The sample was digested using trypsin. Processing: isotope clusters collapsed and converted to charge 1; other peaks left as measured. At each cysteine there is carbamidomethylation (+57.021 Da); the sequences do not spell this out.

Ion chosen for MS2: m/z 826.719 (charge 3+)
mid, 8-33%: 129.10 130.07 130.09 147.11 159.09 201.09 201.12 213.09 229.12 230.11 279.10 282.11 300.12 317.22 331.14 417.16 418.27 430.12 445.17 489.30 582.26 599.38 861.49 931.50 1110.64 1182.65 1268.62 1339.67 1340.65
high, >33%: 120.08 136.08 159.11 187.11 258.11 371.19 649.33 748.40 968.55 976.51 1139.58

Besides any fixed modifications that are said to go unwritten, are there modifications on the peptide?
No modification to report.

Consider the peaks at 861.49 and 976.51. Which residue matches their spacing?
The distance between the peaks is 115.02, which fits the residue mass of aspartate (D), 115.03.

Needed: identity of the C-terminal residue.
Lysine, symbol K.

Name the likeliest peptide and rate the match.
SVDDLPDSYFAEYDIVCATGLK [firm]

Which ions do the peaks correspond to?
imm. F (120.08); y1-H2O (129.10); y1-NH3 (130.09); imm. Y (136.08); y1 (147.11); y3^2 (159.11); b2 (187.11); internal-AE (201.09); y4-NH3^2 (201.12); internal-PD (213.09); internal-DL (229.12); internal-ATG (230.11); internal-YD (279.10); internal-PDS-H2O (282.11); internal-PDS (300.12); y3 (317.22); b4 (417.16); y4 (418.27); y5 (489.30); y6 (649.33); y7 (748.40); y8 (861.49); y9 (976.51); y10 (1139.58); y11 (1268.62); y12 (1339.67)

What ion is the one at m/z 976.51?
The peak at m/z 976.51 is assigned to y9, which represents the last 9 residues (DIVCATGLK), charge 1+.

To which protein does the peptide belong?
SUMO-activating enzyme subunit 1 (LOC118265833, A0A2H1WYD2, Spodoptera frugiperda), residues 112 to 133.

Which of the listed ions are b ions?
b2 and b4.

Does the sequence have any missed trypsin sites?
It has none.